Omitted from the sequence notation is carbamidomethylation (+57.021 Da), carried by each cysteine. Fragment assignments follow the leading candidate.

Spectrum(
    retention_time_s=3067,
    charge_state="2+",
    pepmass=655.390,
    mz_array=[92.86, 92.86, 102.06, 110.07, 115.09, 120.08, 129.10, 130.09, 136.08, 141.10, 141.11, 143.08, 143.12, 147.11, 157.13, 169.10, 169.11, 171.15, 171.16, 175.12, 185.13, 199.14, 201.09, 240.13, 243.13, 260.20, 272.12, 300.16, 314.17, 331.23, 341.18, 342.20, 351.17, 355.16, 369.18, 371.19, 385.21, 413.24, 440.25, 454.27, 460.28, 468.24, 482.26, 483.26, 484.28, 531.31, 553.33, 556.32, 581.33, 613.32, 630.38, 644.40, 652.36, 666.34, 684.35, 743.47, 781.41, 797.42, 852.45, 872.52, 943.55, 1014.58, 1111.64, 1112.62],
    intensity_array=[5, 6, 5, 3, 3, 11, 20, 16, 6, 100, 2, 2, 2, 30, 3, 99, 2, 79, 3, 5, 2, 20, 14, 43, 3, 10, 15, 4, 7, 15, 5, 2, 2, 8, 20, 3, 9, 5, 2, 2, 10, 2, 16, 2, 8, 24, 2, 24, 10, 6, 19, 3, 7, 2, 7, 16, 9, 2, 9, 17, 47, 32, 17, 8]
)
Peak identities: nothing assigned
Best hit: no peptide assigned
Measured neutral mass: 1308.765 Da

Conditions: Sample details: organism: bioreactor microbial community (Methylocystis, Pseudoxanthomonas, Meiothermus); treatment: methane with selenate as electron acceptor. Protease: trypsin. Fragment spectra were generated by HCD and measured on Q Exactive Plus.